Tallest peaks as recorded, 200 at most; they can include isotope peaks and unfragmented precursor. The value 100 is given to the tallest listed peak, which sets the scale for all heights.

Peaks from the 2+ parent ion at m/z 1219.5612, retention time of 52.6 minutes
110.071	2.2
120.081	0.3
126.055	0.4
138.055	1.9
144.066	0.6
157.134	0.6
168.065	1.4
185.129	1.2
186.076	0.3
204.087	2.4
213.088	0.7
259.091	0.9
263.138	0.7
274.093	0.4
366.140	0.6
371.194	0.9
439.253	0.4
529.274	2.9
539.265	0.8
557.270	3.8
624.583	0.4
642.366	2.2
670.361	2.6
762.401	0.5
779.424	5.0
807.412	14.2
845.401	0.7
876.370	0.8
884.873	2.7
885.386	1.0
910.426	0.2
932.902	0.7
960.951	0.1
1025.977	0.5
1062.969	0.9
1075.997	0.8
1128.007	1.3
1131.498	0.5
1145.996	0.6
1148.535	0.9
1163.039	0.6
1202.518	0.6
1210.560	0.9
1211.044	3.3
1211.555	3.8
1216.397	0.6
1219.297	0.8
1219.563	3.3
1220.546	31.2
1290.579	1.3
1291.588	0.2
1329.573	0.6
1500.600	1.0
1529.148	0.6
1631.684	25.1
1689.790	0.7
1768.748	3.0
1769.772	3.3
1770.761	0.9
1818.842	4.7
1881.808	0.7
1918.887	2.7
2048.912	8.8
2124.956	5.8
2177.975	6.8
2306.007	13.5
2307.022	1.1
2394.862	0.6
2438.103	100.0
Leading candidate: ALEGWLHPEDRGQAEETEEEL, 90%
Modifications: none
Calculated mass: 2437.1034 Da
Error: +1.8 ppm
Matched intensity: 71%
Cleavages seen: 11 of 20
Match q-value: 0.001
Taxon: Mus musculus
Measured neutral mass: 2437.108 Da
Labelled peaks:
110.071	immonium H
157.134	a(2)
185.129	b(2)
371.194	b(4)
529.274	a(5)
539.265	b(5)-H2O
557.270	b(5)
670.361	b(6)
807.412	b(7)
845.401	b(15)++
876.370	y(15)-NH3++
884.873	y(15)++
932.902	y(16)-NH3++
1062.969	y(18)++
1148.535	b(10)
1210.560	precursor-H2O++
1211.044	precursor-NH3++
1211.555	precursor-NH3++ isotope
1219.563	precursor++
1290.579	y(11)
1291.588	y(11) isotope
1631.684	y(14)
1689.790	b(15)
1768.748	y(15)
1818.842	b(16)
1881.808	y(16)
2048.912	b(18)
2124.956	y(18)
2177.975	b(19)
2438.103	precursor

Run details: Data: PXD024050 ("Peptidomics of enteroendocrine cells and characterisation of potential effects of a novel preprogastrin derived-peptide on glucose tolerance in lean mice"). Taxonomy: Mus musculus. The peptides under study were measured in the absence of a protease digestion step. The data come from Q Exactive.